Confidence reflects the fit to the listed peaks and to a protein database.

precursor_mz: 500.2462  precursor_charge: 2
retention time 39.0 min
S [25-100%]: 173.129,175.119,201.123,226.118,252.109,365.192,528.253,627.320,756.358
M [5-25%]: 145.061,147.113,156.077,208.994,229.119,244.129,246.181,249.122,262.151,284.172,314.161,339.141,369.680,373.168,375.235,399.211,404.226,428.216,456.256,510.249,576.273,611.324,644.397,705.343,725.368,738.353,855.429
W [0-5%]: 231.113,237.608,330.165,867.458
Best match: (+43.01)-TVEVEHSR
Confidence: 90%
Other possibilities: none
Modified residues: carbamylation on the N-terminus; Cleavages seen: 7 of 7; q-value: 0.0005; Source protein: Golgin A3 (Golga3, D3ZLD5); Measured neutral mass: 998.478 Da
Peak identities: 145.061 = b1 | 175.119 = y1 | 201.123 = VE-CO internal | 226.118 = b2-H2O | 229.119 = VE internal | 244.129 = b2 | 262.151 = y2 | 314.161 = y5++ | 369.680 = b6++ | 373.168 = b3 | 399.211 = y3 | 428.216 = y7++ | 510.249 = y4-H2O | 528.253 = y4 | 627.320 = y5 | 738.353 = b6 | 756.358 = y6 | 855.429 = y7

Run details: Sample: Rattus norvegicus. Experimental condition: material: beta cell line (insulinoma cells); extract: anti-FLAG co-immunoprecipitate, on-bead tryptic digest. The proteins underwent trypsin digestion. Mass spectrometer Q Exactive, fragmentation HCD.